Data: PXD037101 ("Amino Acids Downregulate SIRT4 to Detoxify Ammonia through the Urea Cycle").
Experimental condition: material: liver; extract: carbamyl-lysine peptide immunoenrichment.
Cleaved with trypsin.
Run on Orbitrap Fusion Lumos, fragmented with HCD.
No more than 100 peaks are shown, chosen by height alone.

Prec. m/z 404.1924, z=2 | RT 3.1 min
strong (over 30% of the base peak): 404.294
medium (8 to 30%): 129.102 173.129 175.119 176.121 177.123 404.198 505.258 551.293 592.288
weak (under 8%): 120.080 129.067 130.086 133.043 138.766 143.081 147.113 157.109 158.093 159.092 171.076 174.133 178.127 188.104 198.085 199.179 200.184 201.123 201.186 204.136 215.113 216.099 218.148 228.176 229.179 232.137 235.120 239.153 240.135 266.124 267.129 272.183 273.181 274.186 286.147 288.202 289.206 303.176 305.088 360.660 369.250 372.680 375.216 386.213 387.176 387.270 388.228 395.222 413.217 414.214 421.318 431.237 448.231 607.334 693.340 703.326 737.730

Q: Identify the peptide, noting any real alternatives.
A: NTSGC[Carbamidomethyl]LR
How sure: confident, 99%
Lower-ranked matches: none in contention

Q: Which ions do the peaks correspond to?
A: 133.043 immonium C(cam), 157.109 y1-H2O+, 158.093 y1-NH3+, 175.119 y1+, 188.104 a2+, 198.085 b2-H2O+, 216.099 b2+, 288.202 y2+, 448.231 y3+, 505.258 y4+, 592.288 y5+, 693.340 y6+

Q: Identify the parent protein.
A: Splicing regulator ARVCF (Arvcf, P98203), residues 523 to 529.

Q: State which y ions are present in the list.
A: y1, y2, y3, y4, y5 and y6.